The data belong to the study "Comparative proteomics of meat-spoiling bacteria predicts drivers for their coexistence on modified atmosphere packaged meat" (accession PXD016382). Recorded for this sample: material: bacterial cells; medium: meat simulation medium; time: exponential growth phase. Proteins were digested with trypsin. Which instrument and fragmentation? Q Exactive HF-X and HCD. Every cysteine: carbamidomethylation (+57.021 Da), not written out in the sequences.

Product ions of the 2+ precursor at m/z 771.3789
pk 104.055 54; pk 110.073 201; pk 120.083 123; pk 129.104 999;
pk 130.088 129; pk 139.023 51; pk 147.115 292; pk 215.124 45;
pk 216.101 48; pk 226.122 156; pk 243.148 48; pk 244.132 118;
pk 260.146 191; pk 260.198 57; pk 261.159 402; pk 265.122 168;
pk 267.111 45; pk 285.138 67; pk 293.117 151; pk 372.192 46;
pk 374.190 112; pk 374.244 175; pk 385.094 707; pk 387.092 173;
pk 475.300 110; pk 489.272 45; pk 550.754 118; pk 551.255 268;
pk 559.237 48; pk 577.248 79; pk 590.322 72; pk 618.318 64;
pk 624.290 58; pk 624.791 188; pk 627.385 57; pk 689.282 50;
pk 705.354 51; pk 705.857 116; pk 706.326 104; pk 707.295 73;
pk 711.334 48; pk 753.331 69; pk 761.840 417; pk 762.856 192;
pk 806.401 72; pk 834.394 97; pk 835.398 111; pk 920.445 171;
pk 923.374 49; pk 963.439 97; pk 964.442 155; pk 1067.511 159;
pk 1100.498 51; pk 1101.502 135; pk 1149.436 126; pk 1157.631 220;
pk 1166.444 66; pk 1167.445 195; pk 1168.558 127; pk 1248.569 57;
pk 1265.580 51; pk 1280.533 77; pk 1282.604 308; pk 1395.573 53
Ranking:
  MKNTFNTDDTNLK (confidence 0.99)
PTMs: none; Elemental formula: C64H104N18O24S; Calculated mass: 1540.7192 Da; Bonds covered: 11 of 12; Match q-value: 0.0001; Measured neutral mass: 1540.743 Da
Assignments:
pk 104.055 54 [imm M]; pk 110.073 201 [n/a]; pk 120.083 123 [imm F]; pk 129.104 999 [y1-H2O];
pk 130.088 129 [y1-NH3]; pk 139.023 51 [n/a]; pk 147.115 292 [y1]; pk 215.124 45 [n/a];
pk 216.101 48 [n/a]; pk 226.122 156 [n/a]; pk 243.148 48 [n/a]; pk 244.132 118 [n/a];
pk 260.146 191 [b2]; pk 260.198 57 [y2]; pk 261.159 402 [n/a]; pk 265.122 168 [n/a];
pk 267.111 45 [n/a]; pk 285.138 67 [n/a]; pk 293.117 151 [n/a]; pk 372.192 46 [n/a];
pk 374.190 112 [b3]; pk 374.244 175 [y3]; pk 385.094 707 [n/a]; pk 387.092 173 [n/a];
pk 475.300 110 [n/a]; pk 489.272 45 [n/a]; pk 550.754 118 [n/a]; pk 551.255 268 [n/a];
pk 559.237 48 [n/a]; pk 577.248 79 [n/a]; pk 590.322 72 [y5]; pk 618.318 64 [n/a];
pk 624.290 58 [n/a]; pk 624.791 188 [n/a]; pk 627.385 57 [n/a]; pk 689.282 50 [n/a];
pk 705.354 51 [y6]; pk 705.857 116 [y12^2+]; pk 706.326 104 [n/a]; pk 707.295 73 [n/a];
pk 711.334 48 [n/a]; pk 753.331 69 [n/a]; pk 761.840 417 [n/a]; pk 762.856 192 [precursor-NH3^2+];
pk 806.401 72 [y7]; pk 834.394 97 [n/a]; pk 835.398 111 [n/a]; pk 920.445 171 [y8];
pk 923.374 49 [n/a]; pk 963.439 97 [n/a]; pk 964.442 155 [n/a]; pk 1067.511 159 [y9];
pk 1100.498 51 [n/a]; pk 1101.502 135 [n/a]; pk 1149.436 126 [n/a]; pk 1157.631 220 [n/a];
pk 1166.444 66 [n/a]; pk 1167.445 195 [n/a]; pk 1168.558 127 [y10]; pk 1248.569 57 [n/a];
pk 1265.580 51 [y11-NH3]; pk 1280.533 77 [n/a]; pk 1282.604 308 [y11]; pk 1395.573 53 [n/a]
Likely co-fragmented peptide: EYFHETDEDINK (2+), giving y2 261.159; b2 293.117; y4 489.272; b4 577.248; y5 618.318; y7 834.394; y8 963.439; y9 1100.498; b9 1166.444